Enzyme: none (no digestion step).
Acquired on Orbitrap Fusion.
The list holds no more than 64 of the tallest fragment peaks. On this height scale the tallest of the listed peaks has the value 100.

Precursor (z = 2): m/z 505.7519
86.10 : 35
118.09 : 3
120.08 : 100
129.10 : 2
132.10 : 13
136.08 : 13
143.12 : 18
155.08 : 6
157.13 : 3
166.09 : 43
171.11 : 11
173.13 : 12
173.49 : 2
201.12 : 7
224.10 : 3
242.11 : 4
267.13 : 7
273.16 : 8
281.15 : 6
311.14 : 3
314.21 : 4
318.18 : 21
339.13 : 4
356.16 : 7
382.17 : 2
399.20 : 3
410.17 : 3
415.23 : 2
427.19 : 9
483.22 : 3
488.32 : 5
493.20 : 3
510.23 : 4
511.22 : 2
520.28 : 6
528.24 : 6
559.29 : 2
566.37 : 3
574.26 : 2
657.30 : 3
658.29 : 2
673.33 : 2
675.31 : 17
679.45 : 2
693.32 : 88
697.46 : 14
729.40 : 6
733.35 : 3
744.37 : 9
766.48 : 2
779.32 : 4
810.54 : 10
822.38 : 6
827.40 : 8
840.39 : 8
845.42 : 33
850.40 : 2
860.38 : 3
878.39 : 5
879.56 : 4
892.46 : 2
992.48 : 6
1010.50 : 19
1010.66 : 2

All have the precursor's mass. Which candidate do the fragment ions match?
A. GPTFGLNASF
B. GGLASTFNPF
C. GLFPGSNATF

Final answer: C, GLFPGSNATF. How many b and y ions does each candidate match? 3 for A, 2 for B and 11 for C.

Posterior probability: 99%
Ions assigned: y1+ = 166.09, y2+ = 267.13, y7+ = 693.32, y8+ = 840.39, b2+ = 171.11, b3+ = 318.18, b4+ = 415.23, b6+ = 559.29, b7+ = 673.33, b8+ = 744.37, b9+ = 845.42, y7-H2O+ = 675.31, y8-H2O+ = 822.38, b9-H2O+ = 827.40, a2+ = 143.12, p+ = 1010.50, internal PG = 155.08, internal PGS-H2O = 224.10, internal PGS = 242.11, internal PGSN = 356.16, internal PGSNA = 427.19, internal PGSNAT = 528.24, imm(L/I) = 86.10, imm(F) = 120.08